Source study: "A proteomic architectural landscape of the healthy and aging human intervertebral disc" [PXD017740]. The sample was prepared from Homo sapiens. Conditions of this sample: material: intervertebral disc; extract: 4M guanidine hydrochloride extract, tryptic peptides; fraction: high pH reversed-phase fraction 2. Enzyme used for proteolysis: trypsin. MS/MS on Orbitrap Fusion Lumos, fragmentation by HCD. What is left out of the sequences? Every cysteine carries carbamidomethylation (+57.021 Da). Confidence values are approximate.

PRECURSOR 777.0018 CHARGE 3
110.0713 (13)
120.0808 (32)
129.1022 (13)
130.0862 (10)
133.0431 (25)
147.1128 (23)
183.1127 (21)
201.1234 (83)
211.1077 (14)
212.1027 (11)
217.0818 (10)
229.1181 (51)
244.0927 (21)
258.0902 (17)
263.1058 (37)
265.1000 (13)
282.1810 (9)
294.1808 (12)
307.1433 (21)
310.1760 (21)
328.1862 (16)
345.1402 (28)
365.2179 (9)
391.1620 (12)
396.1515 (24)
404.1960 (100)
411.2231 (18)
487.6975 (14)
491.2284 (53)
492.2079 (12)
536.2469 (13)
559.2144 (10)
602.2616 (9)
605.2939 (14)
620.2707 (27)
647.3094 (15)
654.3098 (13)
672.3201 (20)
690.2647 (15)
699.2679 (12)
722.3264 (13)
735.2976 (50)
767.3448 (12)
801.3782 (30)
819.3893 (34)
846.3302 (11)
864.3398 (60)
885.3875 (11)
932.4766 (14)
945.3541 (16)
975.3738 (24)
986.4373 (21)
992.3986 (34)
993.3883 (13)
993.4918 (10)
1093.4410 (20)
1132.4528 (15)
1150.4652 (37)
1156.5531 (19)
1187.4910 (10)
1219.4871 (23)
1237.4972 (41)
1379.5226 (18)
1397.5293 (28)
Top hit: EVVTDQFLCSGTQEDESPCK
ID confidence: 0.99
PTMs: only the fixed ones; Precursor error: -2.2 ppm; Matched intensity: 78%; Observed mass: 2327.984 Da; Residues the ladder does not order: E1-V2, T4-Q6
Assignments:
147.11 y1+ +K
307.14 y2+ +C
404.20 y3+ +P
491.23 y4+ +S
620.27 y5+ +E
735.30 y6+ +D
864.34 y7+ +E
992.40 y8+ +Q
1093.44 y9+ +T
1150.47 y10+ +G
1237.50 y11+ +S
1397.53 y12+ +C
699.27 y12++
229.12 b2+ +EV
328.19 b3+ +V
672.32 b6+ +TDQ
819.39 b7+ +F
932.48 b8+ +L
129.10 y1-H2O+
130.09 y1-NH3+
602.26 y5-H2O+
846.33 y7-H2O+
975.37 y8-NH3+
487.70 y8-H2O++
1132.45 y10-H2O+
1219.49 y11-H2O+
1379.52 y12-H2O+
690.26 y12-H2O++
211.11 b2-H2O+
310.18 b3-H2O+
411.22 b4-H2O+
654.31 b6-H2O+
801.38 b7-H2O+
201.12 a2+
217.08 int TD
244.09 int DQ
258.09 int PC
345.14 int TDQ
391.16 int DQF
492.21 int TDQF
120.08 imm. F
133.04 imm. C(cam)